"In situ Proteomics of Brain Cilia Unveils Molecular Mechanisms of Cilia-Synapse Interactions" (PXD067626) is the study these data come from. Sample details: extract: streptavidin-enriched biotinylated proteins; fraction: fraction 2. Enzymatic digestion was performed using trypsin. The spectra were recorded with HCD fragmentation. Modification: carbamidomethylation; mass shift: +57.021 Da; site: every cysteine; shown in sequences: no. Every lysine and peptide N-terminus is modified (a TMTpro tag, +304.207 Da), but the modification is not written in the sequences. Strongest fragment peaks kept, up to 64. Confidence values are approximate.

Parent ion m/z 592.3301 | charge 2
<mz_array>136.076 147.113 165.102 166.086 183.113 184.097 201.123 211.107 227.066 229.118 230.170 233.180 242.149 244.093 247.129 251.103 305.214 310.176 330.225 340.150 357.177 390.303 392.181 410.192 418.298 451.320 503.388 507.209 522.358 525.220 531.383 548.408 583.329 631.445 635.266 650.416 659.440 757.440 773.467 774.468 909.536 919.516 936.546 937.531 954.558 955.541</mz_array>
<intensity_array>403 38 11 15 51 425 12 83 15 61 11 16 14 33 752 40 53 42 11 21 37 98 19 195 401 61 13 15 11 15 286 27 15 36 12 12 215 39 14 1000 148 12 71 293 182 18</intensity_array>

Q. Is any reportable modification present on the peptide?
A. Negative.

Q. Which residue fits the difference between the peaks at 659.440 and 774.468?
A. Taking the difference yields 115.028, in agreement with aspartate (D), residue mass 115.027.

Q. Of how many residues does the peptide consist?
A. Residue count: 7.

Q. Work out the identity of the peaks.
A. 774.468 is b4 | 247.129 is y2 | 136.076 is imm(Y) | 418.298 is b1 | 937.531 is b5 | 531.383 is b2 | 659.440 is b3 | 410.192 is y3 | 909.536 is a5 | 390.303 is a1 | 229.118 is y2-H2O | 305.214 is cleaved tag | 757.440 is b4-NH3 | 357.177 is internal LQD | 631.445 is a3 | 244.093 is internal QD | 392.181 is y3-H2O | 525.220 is y4 | 583.329 is prec-H2O²⁺ | 507.209 is y4-H2O | 242.149 is internal LQ | 503.388 is a2 | 919.516 is b5-H2O | 635.266 is y5-H2O

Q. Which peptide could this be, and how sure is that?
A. LLQDYDL
How sure: confident

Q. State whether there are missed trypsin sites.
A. No missed sites.